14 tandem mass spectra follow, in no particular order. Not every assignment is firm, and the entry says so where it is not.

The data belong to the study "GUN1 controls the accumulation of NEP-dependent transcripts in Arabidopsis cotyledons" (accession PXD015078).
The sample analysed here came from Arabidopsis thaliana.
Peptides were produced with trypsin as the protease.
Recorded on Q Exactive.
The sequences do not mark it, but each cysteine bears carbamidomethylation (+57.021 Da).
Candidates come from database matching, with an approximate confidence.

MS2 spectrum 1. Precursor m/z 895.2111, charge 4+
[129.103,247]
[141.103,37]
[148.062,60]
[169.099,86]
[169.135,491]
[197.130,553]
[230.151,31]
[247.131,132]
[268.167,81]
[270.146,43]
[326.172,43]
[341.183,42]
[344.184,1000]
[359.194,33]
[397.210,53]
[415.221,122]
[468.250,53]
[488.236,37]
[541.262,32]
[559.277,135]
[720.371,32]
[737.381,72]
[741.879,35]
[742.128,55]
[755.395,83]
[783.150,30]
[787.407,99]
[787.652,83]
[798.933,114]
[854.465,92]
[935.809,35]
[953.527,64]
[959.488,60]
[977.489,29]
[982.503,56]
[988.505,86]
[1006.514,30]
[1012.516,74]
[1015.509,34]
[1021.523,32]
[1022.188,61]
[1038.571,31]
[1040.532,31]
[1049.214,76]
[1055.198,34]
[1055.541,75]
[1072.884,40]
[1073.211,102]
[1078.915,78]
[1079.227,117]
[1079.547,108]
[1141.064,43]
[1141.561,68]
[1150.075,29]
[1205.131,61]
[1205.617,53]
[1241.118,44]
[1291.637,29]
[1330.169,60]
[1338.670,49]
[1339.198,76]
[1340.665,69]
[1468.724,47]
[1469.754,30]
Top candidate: TEEAPVVVEEEKKPEAEEEKPAVEASVTAPVEK (prob. 0.60)
Precursor neutral mass: 3576.815 Da
Fragment assignments: 1055.541 = y(20)^2; 1340.665 = b(12); 1141.064 = b(20)^2; 1012.516 = b(28)^3; 129.103 = y(1)-H2O; 1330.169 = b(24)-H2O^2; 1141.561 = b(20)^2 M+1

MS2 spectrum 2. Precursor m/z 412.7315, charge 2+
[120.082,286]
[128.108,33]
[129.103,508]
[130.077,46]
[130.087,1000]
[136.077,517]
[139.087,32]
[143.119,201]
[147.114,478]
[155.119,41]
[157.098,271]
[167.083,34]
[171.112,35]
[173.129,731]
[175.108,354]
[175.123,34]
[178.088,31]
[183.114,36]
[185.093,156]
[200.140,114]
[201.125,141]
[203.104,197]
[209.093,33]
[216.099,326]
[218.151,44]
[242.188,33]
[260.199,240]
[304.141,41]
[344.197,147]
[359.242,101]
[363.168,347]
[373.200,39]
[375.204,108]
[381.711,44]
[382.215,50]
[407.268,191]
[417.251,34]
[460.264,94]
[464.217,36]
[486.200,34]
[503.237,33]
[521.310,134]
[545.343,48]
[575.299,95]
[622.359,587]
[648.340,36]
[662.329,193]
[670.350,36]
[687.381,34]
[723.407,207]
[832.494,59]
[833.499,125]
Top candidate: TTTNFLK (prob. 0.99)
Formula: C37H61N9O12 | Precursor neutral mass: 823.448 Da
Fragment assignments: 147.114 = y(1); 260.199 = y(2); 407.268 = y(3); 521.310 = y(4); 622.359 = y(5); 723.407 = y(6); 203.104 = b(2); 129.103 = y(1)-H2O; 130.087 = y(1)-NH3; 242.188 = y(2)-H2O; 185.093 = b(2)-H2O; 175.108 = a(2); 216.099 = TN internal; 363.168 = TNF internal; 375.204 = NFL internal; 464.217 = TTNF internal; 120.082 = Imm-F

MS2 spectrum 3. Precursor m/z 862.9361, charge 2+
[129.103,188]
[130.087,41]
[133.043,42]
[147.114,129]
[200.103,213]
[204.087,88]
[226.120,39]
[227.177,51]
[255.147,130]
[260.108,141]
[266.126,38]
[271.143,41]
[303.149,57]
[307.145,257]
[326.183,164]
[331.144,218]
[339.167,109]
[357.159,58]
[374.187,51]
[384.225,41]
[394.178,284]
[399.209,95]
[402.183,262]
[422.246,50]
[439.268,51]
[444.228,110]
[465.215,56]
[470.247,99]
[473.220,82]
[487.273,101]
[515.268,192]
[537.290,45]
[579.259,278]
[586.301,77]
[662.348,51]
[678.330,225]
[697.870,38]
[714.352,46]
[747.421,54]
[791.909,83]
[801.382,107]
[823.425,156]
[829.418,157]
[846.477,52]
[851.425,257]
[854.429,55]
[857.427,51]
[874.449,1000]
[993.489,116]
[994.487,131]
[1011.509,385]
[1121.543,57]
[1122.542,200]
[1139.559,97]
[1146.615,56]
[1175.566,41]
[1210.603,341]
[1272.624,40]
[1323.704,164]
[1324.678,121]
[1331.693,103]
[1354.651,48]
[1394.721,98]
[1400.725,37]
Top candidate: AAGMALAQHPVVNASCK (prob. 0.99)
Formula: C72H121N23O22S2 | Precursor neutral mass: 1723.858 Da
Fragment assignments: 147.114 = y(1); 307.145 = y(2); 394.178 = y(3); 465.215 = y(4); 579.259 = y(5); 678.330 = y(6); 874.449 = y(8); 1011.509 = y(9); 1139.559 = y(10); 1210.603 = y(11); 1323.704 = y(12); 662.348 = y(12)^2; 1394.721 = y(13); 697.870 = y(13)^2; 791.909 = y(15)^2; 200.103 = b(3); 331.144 = b(4); 402.183 = b(5); 515.268 = b(6); 586.301 = b(7); 851.425 = b(9); 1146.615 = b(12); 1331.693 = b(14); 129.103 = y(1)-H2O; 130.087 = y(1)-NH3; 857.427 = y(8)-NH3; 993.489 = y(9)-H2O; 994.487 = y(9)-NH3; 1121.543 = y(10)-H2O; 1122.542 = y(10)-NH3; 1400.725 = b(15)-H2O; 303.149 = a(4); 374.187 = a(5); 487.273 = a(6); 823.425 = a(9); 854.429 = parent-NH3^2; 260.108 = AGM internal; 266.126 = QH internal; 384.225 = ALAQ internal; 133.043 = Imm-C(cam)

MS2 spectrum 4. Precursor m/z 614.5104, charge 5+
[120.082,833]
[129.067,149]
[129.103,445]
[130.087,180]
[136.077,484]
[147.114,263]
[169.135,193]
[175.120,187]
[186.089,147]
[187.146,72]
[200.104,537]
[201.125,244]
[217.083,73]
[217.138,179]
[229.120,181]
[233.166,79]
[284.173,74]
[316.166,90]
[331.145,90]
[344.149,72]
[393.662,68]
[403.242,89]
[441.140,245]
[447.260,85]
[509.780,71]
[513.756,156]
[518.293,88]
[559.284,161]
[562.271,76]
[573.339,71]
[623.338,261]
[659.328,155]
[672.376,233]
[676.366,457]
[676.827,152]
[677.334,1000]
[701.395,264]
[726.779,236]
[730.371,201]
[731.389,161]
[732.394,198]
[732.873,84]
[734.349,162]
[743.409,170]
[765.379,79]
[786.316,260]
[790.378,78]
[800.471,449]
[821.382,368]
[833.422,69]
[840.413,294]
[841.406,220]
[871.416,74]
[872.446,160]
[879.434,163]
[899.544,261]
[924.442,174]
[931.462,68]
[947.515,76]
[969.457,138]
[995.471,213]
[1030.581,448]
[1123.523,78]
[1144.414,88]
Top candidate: IMIHQPLGGAQGGQTDIDIQANEM(ox)LHHK (prob. 0.90)
Formula: C130H210N40O42S2 | Precursor neutral mass: 3067.516 Da
Fragment assignments: 147.114 = y(1); 284.173 = y(2); 924.442 = y(7); 995.471 = y(8); 1123.523 = y(9); 562.271 = y(9)^2; 732.873 = y(12)^2; 790.378 = y(13)^2; 623.338 = b(5); 947.515 = b(9); 509.780 = b(10)^2; 129.103 = y(1)-H2O; 130.087 = y(1)-NH3; 217.138 = a(2)

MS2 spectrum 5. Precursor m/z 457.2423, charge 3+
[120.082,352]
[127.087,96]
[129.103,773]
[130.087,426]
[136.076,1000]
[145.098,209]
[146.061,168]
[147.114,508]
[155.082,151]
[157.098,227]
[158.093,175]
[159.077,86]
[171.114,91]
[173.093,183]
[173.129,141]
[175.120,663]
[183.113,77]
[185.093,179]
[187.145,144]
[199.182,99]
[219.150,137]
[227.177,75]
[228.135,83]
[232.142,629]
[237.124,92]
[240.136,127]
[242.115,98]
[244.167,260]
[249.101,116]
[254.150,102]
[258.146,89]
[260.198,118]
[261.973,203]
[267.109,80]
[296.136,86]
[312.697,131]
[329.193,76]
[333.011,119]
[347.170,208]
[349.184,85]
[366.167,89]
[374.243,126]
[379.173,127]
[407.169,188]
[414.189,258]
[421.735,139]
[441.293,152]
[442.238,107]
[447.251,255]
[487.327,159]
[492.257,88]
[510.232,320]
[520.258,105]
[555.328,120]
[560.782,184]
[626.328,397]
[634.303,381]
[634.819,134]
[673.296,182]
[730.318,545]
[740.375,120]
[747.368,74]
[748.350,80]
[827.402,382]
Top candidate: ATIGTVSNPSHGTK (prob. 0.90)
Formula: C57H96N18O21 | Precursor neutral mass: 1368.705 Da
Fragment assignments: 147.114 = y(1); 442.238 = y(4); 626.328 = y(6); 740.375 = y(7); 827.402 = y(8); 173.093 = b(2); 129.103 = y(1)-H2O; 130.087 = y(1)-NH3; 155.082 = b(2)-H2O; 145.098 = a(2)

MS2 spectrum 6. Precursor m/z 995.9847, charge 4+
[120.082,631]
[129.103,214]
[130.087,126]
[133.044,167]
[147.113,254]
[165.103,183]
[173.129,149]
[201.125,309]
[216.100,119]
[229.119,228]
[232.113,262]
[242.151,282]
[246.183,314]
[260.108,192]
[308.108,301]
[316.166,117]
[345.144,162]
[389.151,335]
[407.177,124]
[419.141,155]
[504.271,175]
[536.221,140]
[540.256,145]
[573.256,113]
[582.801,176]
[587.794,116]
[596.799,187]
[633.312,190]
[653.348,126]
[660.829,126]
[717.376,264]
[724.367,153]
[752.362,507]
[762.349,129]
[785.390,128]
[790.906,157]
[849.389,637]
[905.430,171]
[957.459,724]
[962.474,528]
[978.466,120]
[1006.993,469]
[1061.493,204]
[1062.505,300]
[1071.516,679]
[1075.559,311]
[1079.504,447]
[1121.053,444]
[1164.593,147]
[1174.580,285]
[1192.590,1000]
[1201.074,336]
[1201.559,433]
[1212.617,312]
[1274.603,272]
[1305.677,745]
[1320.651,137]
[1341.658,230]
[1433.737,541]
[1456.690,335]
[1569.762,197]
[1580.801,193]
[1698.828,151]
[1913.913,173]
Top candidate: ISDEVAHPETLLQFCVEVSQEIDEHLLSEEEEVK (prob. 0.99)
Formula: C172H270N42O64S | Precursor neutral mass: 3979.910 Da
Fragment assignments: 147.113 = y(1); 246.183 = y(2); 504.271 = y(4); 633.312 = y(5); 762.349 = y(6); 849.389 = y(7); 962.474 = y(8); 1075.559 = y(9); 1212.617 = y(10); 1341.658 = y(11); 1456.690 = y(12); 1569.762 = y(13); 785.390 = y(13)^2; 1698.828 = y(14); 1913.913 = y(16); 957.459 = y(16)^2; 1006.993 = y(17)^2; 1071.516 = y(18)^2; 1121.053 = y(19)^2; 1201.074 = y(20)^2; 1274.603 = y(21)^2; 201.125 = b(2); 752.362 = b(7); 978.466 = b(9); 1079.504 = b(10); 540.256 = b(10)^2; 1192.590 = b(11); 596.799 = b(11)^2; 1305.677 = b(12); 653.348 = b(12)^2; 1433.737 = b(13); 717.376 = b(13)^2; 1580.801 = b(14); 790.906 = b(14)^2; 1320.651 = b(23)^2; 129.103 = y(1)-H2O; 130.087 = y(1)-NH3; 905.430 = y(15)-NH3^2; 1062.505 = y(18)-H2O^2; 1061.493 = b(10)-H2O; 1174.580 = b(11)-H2O; 587.794 = b(11)-H2O^2; 173.129 = a(2); 724.367 = a(7); 1164.593 = a(11); 216.100 = SQ internal; 229.119 = EV internal; 232.113 = CV-CO internal; 242.151 = LQ internal; 260.108 = CV internal; 308.108 = FC internal; 345.144 = SQE internal; 389.151 = CVE internal; 407.177 = FCV internal; 536.221 = FCVE internal; 120.082 = Imm-F; 133.044 = Imm-C(cam)

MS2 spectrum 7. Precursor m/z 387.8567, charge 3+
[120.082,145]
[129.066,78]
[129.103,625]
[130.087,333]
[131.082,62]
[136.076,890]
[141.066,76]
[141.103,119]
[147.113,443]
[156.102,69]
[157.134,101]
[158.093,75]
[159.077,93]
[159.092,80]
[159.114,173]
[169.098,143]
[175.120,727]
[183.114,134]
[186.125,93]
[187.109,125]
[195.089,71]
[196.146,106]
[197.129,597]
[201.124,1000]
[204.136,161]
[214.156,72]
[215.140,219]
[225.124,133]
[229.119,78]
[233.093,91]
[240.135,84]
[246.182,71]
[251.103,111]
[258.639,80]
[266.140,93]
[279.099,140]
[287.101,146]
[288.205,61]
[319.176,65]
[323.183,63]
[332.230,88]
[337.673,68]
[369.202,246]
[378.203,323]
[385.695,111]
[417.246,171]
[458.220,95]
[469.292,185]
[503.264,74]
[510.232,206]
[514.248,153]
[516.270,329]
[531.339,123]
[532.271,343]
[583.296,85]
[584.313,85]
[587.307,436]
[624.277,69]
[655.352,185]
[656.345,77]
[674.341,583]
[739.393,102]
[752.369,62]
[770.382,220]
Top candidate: DLYDADHGKK (prob. 0.99)
Formula: C50H76N14O18 | Precursor neutral mass: 1160.548 Da
Fragment assignments: 147.113 = y(1); 332.230 = y(3); 469.292 = y(4); 584.313 = y(5); 655.352 = y(6); 770.382 = y(7); 385.695 = y(7)^2; 229.119 = b(2); 129.103 = y(1)-H2O; 130.087 = y(1)-NH3; 319.176 = y(6)-H2O^2; 752.369 = y(7)-H2O; 458.220 = y(8)-H2O^2; 201.124 = a(2); 323.183 = HGK internal; 136.076 = Imm-Y

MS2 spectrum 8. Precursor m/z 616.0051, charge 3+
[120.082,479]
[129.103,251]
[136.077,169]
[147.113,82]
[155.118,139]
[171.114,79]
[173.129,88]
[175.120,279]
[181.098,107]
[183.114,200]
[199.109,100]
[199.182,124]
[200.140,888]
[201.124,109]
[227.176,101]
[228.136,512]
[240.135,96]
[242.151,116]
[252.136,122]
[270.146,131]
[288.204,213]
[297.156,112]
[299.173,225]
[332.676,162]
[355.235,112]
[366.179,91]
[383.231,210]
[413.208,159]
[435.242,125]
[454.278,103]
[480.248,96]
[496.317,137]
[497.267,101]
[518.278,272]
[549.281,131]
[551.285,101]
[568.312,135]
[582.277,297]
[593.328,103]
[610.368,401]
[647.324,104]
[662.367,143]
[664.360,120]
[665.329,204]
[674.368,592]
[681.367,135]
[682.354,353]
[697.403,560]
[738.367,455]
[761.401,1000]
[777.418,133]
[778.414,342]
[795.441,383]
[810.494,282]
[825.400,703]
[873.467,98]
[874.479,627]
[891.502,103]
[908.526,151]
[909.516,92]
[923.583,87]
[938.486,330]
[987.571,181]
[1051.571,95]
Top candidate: NLANPTALLLSGVM(ox)M(ox)LR (prob. 0.99)
Formula: C79H140N22O24S2 | Precursor neutral mass: 1844.993 Da
Fragment assignments: 175.120 = y(1); 288.204 = y(2); 435.242 = y(3); 582.277 = y(4); 738.367 = y(6); 825.400 = y(7); 413.208 = y(7)^2; 938.486 = y(8); 1051.571 = y(9); 228.136 = b(2); 299.173 = b(3); 682.354 = b(7); 795.441 = b(8); 908.526 = b(9); 518.278 = y(4)-CH4SO; 674.368 = y(6)-CH4SO; 761.401 = y(7)-CH4SO; 987.571 = y(9)-CH4SO; 665.329 = b(7)-NH3; 778.414 = b(8)-NH3; 891.502 = b(9)-NH3; 200.140 = a(2); 171.114 = PT-CO internal; 173.129 = LS-CO internal; 181.098 = PT-H2O internal; 183.114 = LS-H2O internal; 199.109 = PT internal; 199.182 = LL-CO internal; 201.124 = LS internal; 227.176 = LL internal; 252.136 = PTA-H2O internal; 270.146 = PTA internal; 383.231 = PTAL internal; 496.317 = PTALL internal

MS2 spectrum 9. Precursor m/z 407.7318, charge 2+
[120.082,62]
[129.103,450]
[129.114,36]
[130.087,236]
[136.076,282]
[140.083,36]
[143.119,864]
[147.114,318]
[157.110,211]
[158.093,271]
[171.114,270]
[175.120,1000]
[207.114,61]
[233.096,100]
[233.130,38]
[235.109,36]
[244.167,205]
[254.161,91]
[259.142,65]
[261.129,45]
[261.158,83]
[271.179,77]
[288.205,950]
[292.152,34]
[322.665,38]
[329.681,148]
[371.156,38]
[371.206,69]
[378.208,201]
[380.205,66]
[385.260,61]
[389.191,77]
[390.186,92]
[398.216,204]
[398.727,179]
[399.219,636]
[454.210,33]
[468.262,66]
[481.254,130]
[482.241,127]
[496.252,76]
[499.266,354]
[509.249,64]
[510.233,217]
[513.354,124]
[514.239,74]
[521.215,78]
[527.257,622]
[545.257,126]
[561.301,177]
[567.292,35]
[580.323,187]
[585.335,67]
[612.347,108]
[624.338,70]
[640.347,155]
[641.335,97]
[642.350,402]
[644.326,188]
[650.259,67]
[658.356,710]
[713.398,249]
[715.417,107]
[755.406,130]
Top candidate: RPGSEIR (prob. 0.95)
Formula: C33H59N13O11 | Precursor neutral mass: 813.449 Da
Fragment assignments: 175.120 = y(1); 288.205 = y(2); 561.301 = y(5); 658.356 = y(6); 329.681 = y(6)^2; 254.161 = b(2); 398.216 = b(4); 527.257 = b(5); 640.347 = b(6); 157.110 = y(1)-H2O; 158.093 = y(1)-NH3; 271.179 = y(2)-NH3; 641.335 = y(6)-NH3; 380.205 = b(4)-H2O; 509.249 = b(5)-H2O; 510.233 = b(5)-NH3; 129.114 = a(1); 499.266 = a(5); 612.347 = a(6); 398.727 = parent-H2O^2; 399.219 = parent-NH3^2; 371.156 = PGSE internal

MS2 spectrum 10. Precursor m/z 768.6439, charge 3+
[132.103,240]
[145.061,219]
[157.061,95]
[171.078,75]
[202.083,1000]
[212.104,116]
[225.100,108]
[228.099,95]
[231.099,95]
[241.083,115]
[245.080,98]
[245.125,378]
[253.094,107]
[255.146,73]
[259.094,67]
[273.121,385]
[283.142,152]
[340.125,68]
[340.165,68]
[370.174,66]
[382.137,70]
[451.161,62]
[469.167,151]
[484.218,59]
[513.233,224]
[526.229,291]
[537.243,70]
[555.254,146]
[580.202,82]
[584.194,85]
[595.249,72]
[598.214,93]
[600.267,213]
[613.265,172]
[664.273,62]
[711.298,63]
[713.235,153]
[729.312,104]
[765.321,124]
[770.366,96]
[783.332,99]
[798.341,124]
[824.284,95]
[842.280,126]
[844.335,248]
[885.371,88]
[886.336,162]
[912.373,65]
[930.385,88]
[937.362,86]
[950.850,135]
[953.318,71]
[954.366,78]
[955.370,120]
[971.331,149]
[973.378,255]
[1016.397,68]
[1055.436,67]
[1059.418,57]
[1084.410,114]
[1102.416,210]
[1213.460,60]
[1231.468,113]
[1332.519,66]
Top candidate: SGGAPGGAGGESSTEEEDESHDEL (prob. 0.99)
Formula: C89H134N26O46 | Precursor neutral mass: 2302.910 Da
Fragment assignments: 132.103 = y(1); 513.233 = y(4); 600.267 = y(5); 729.312 = y(6); 844.335 = y(7); 973.378 = y(8); 1102.416 = y(9); 1231.468 = y(10); 1332.519 = y(11); 1016.397 = y(20)^2; 145.061 = b(2); 202.083 = b(3); 273.121 = b(4); 370.174 = b(5); 484.218 = b(7); 555.254 = b(8); 798.341 = b(11); 885.371 = b(12); 711.298 = y(6)-H2O; 955.370 = y(8)-H2O; 1084.410 = y(9)-H2O; 1213.460 = y(10)-H2O; 537.243 = b(8)-H2O; 1055.436 = b(14)-H2O; 245.125 = a(4); 212.104 = PGG internal; 225.100 = SH internal; 231.099 = TE internal; 241.083 = EE-H2O internal; 245.080 = ED internal; 253.094 = HD internal; 259.094 = EE internal; 283.142 = GGAP internal; 340.125 = SHD internal; 340.165 = PGGAG internal; 382.137 = HDE internal; 469.167 = DESH internal

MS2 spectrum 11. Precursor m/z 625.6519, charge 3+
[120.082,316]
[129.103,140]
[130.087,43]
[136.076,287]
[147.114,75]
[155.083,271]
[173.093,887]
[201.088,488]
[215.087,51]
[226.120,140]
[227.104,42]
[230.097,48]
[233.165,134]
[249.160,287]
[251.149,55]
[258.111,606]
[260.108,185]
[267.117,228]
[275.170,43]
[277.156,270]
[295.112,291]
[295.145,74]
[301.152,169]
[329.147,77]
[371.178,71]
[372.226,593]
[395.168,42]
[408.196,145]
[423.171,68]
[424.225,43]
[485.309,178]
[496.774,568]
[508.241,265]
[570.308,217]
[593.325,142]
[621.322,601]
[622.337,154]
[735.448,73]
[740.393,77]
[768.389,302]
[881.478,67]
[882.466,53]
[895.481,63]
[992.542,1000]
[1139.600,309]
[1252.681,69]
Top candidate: AEGAMYLFPCLHLPQK (prob. 0.99)
Formula: C86H131N21O22S2 | Precursor neutral mass: 1873.934 Da
Fragment assignments: 147.114 = y(1); 275.170 = y(2); 372.226 = y(3); 485.309 = y(4); 735.448 = y(6); 895.481 = y(7); 992.542 = y(8); 496.774 = y(8)^2; 1139.600 = y(9); 570.308 = y(9)^2; 1252.681 = y(10); 201.088 = b(2); 258.111 = b(3); 329.147 = b(4); 129.103 = y(1)-H2O; 130.087 = y(1)-NH3; 173.093 = a(2); 301.152 = a(4); 226.120 = PQ internal; 249.160 = YL-CO internal; 251.149 = LH internal; 260.108 = GAM internal; 267.117 = MY-CO internal; 277.156 = YL internal; 295.112 = MY internal; 371.178 = PCL internal; 408.196 = MYL internal; 423.171 = GAMY internal; 424.225 = YLF internal; 621.322 = PCLHL internal; 120.082 = Imm-F; 136.076 = Imm-Y

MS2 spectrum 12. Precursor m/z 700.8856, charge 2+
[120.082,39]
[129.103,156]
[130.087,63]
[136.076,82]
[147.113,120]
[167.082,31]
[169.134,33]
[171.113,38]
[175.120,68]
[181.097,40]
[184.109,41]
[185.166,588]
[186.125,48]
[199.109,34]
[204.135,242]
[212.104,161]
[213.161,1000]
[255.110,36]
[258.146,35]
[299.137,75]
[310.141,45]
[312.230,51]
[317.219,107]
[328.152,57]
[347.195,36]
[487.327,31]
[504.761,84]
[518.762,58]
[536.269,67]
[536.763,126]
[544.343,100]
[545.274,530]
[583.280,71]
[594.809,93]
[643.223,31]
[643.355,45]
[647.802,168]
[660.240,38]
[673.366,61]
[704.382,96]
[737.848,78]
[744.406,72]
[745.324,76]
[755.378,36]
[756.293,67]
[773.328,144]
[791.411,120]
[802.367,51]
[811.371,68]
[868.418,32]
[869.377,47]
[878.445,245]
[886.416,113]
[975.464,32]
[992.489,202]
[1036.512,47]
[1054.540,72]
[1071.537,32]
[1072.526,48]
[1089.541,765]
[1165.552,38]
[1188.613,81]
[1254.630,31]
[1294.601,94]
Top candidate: LVVPNSSCGGIIGK (prob. 0.99)
Formula: C60H105N17O19S | Precursor neutral mass: 1399.757 Da
Fragment assignments: 147.113 = y(1); 204.135 = y(2); 317.219 = y(3); 487.327 = y(5); 544.343 = y(6); 704.382 = y(7); 791.411 = y(8); 878.445 = y(9); 992.489 = y(10); 1089.541 = y(11); 545.274 = y(11)^2; 1188.613 = y(12); 594.809 = y(12)^2; 213.161 = b(2); 312.230 = b(3); 129.103 = y(1)-H2O; 130.087 = y(1)-NH3; 186.125 = y(2)-H2O; 975.464 = y(10)-NH3; 1071.537 = y(11)-H2O; 536.269 = y(11)-H2O^2; 536.763 = y(11)-NH3^2; 185.166 = a(2); 171.113 = GI internal; 184.109 = PN-CO internal; 212.104 = PN internal; 299.137 = PNS internal

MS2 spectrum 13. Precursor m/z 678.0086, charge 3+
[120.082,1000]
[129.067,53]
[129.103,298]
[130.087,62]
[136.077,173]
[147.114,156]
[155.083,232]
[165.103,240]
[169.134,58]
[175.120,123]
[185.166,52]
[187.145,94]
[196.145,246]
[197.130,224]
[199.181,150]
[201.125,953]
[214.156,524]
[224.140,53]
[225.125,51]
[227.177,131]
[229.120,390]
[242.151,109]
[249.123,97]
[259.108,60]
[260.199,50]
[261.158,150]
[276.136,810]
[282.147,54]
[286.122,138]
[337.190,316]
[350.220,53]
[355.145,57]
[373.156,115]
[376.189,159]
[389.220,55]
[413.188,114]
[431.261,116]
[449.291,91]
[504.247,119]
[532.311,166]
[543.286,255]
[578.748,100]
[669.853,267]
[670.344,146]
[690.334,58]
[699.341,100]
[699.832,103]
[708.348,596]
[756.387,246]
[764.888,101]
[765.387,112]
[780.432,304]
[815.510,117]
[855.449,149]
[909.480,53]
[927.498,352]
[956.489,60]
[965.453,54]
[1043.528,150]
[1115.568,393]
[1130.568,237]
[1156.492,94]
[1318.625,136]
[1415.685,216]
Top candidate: DIFQIPGMSSTVNMNHIK (prob. 0.99)
Formula: C88H142N24O27S2 | Precursor neutral mass: 2031.004 Da
Fragment assignments: 147.114 = y(1); 260.199 = y(2); 756.387 = y(6); 855.449 = y(7); 956.489 = y(8); 1043.528 = y(9); 1130.568 = y(10); 1318.625 = y(12); 1415.685 = y(13); 708.348 = y(13)^2; 764.888 = y(14)^2; 229.120 = b(2); 376.189 = b(3); 504.247 = b(4); 129.103 = y(1)-H2O; 130.087 = y(1)-NH3; 699.341 = y(13)-H2O^2; 699.832 = y(13)-NH3^2; 201.125 = a(2); 286.122 = PGM internal; 373.156 = PGMS internal; 389.220 = IFQ internal; 120.082 = Imm-F; 765.387 = y(14)^2 M+1

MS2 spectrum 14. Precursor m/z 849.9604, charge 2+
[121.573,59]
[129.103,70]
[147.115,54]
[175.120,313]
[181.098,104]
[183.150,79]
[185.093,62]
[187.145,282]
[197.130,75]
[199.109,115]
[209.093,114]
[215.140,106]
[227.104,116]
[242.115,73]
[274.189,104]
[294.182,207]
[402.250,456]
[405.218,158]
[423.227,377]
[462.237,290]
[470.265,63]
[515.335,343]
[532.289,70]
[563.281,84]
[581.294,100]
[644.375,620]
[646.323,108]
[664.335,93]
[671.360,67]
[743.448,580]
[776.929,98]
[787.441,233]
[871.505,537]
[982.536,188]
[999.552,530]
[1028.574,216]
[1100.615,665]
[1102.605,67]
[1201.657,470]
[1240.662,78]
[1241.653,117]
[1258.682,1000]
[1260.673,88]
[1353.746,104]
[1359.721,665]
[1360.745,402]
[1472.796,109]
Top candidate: EPLTGTTQQVEIQVR (prob. 0.99)
Formula: C72H123N21O26 | Precursor neutral mass: 1697.906 Da
Fragment assignments: 175.120 = y(1); 274.189 = y(2); 402.250 = y(3); 515.335 = y(4); 644.375 = y(5); 743.448 = y(6); 871.505 = y(7); 999.552 = y(8); 1100.615 = y(9); 1201.657 = y(10); 1258.682 = y(11); 1359.721 = y(12); 1472.796 = y(13); 227.104 = b(2); 982.536 = y(8)-NH3; 1240.662 = y(11)-H2O; 1241.653 = y(11)-NH3; 671.360 = y(12)-H2O^2; 776.929 = y(14)-NH3^2; 209.093 = b(2)-H2O; 423.227 = b(4)-H2O; 581.294 = b(6)-H2O; 199.109 = a(2); 187.145 = LT-CO internal; 197.130 = LT-H2O internal; 215.140 = LT internal; 470.265 = QVEI internal